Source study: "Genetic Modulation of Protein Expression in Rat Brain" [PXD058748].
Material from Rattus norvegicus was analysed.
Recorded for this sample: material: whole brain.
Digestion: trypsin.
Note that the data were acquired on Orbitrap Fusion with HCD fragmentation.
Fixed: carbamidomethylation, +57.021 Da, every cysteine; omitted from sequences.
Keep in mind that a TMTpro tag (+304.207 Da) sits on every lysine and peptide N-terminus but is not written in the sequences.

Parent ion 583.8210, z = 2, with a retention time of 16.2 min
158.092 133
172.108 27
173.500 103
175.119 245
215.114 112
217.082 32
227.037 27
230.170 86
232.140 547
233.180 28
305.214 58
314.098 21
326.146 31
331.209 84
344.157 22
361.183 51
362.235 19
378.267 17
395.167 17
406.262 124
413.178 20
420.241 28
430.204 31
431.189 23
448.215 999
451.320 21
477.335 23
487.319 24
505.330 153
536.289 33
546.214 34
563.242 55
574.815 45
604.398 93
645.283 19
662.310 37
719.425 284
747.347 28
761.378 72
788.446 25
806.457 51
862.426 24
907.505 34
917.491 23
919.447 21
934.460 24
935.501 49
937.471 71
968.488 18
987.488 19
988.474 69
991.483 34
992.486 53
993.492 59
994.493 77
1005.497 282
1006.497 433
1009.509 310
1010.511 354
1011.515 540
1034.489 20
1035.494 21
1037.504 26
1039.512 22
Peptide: TVVDSEGR (99%)
Molecular formula: C42[13C]7H84N12[15N]2O18
Bond coverage: 7 of 7
Precursor neutral mass: 1165.627 Da
Annotation: 175.119 = y1, 232.140 = y2, 361.183 = y3, 448.215 = y4, 563.242 = y5, 662.310 = y6, 761.378 = y7, 406.262 = b1, 505.330 = b2, 604.398 = b3, 719.425 = b4, 806.457 = b5, 935.501 = b6, 158.092 = y1-NH3, 215.114 = y2-NH3, 344.157 = y3-NH3, 430.204 = y4-H2O, 431.189 = y4-NH3, 546.214 = y5-NH3, 645.283 = y6-NH3, 487.319 = b2-H2O, 788.446 = b5-H2O, 917.491 = b6-H2O, 378.267 = a1, 477.335 = a2, 907.505 = a6, 574.815 = parent-H2O++, 217.082 = internal SE, 305.214 = intact tag